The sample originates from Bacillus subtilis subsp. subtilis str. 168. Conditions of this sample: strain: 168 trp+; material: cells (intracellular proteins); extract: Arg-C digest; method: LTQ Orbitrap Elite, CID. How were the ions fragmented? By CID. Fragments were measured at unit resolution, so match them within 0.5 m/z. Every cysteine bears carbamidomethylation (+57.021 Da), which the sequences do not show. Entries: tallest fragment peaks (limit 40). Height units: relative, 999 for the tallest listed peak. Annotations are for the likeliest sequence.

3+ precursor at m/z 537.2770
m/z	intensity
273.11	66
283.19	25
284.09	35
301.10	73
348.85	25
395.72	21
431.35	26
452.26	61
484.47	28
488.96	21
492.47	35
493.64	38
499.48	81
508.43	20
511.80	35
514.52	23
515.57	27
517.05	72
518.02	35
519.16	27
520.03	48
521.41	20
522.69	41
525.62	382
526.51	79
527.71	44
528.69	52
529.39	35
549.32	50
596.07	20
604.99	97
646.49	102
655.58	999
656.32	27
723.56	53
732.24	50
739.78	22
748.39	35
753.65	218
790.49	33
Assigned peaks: 452.26 = y4; 549.32 = y5; 348.85 = y6²⁺; 484.47 = y8²⁺; 604.99 = y10²⁺; 655.58 = y11²⁺; 748.39 = y12²⁺; 499.48 = y12³⁺; 301.10 = b2; 646.49 = y11-H2O²⁺; 273.11 = a2
Leading candidate: NWTQIRDFPAPHK [99%]
Mods: none
Elemental formula: C74H108N22O19
Explained intensity: 51%
Cleavages seen: 7 of 12
Neutral mass: 1608.809 Da
Residues whose order the peaks leave open: Q4-I5, R6-D7, A10-K13